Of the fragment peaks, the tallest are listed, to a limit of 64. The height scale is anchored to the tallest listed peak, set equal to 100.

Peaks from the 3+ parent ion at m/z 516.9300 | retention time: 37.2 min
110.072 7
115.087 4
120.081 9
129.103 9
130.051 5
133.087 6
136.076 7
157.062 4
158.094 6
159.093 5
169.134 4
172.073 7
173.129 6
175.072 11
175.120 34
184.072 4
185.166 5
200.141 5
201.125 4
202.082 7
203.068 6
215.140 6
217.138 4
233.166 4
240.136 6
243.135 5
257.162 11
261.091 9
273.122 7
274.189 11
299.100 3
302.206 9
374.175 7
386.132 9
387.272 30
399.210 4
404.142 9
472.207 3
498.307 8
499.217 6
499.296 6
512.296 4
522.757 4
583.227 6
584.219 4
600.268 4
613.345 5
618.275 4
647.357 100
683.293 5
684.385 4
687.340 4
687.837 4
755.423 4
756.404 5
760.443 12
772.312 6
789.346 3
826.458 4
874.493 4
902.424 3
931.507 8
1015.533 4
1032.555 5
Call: DSNSLTGNIMEIVR (confidence 99%)
Mods: none
Chemical formula: C63H109N19O24S
Monoisotopic mass: 1547.7614 Da
Cleavages seen: 10 of 13
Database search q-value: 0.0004
Order not fixed by the main ion series: D1-S2, N3-S4, M10-E11
Marked peaks: [(158.094, "y1-17"), (172.073, "GN internal"), (173.129, "SL-28 internal"), (175.072, "a2"), (175.120, "y1"), (184.072, "SN-18 internal"), (201.125, "SL internal"), (202.082, "SN internal"), (203.068, "b2"), (215.140, "LT internal"), (243.135, "EI internal"), (257.162, "y2-17"), (261.091, "ME internal"), (273.122, "TGN internal"), (274.189, "y2"), (299.100, "b3-18"), (374.175, "IME internal"), (386.132, "b4-18"), (387.272, "y3"), (404.142, "b4"), (498.307, "y4-18"), (499.217, "b5-18"), (600.268, "b6-18"), (618.275, "b6"), (647.357, "y5"), (760.443, "y6"), (772.312, "b8-17"), (789.346, "b8"), (874.493, "y7"), (902.424, "b9"), (931.507, "y8"), (1015.533, "y9-17"), (1032.555, "y9")]

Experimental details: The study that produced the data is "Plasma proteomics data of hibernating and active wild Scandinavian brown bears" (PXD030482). The sample was taken from Ursus arctos arctos. The sample: material: blood plasma (EDTA); extract: 50K MWCO filter permeate. The proteins were cleaved with trypsin. The instrument was Q Exactive HF, and the fragmentation method was HCD.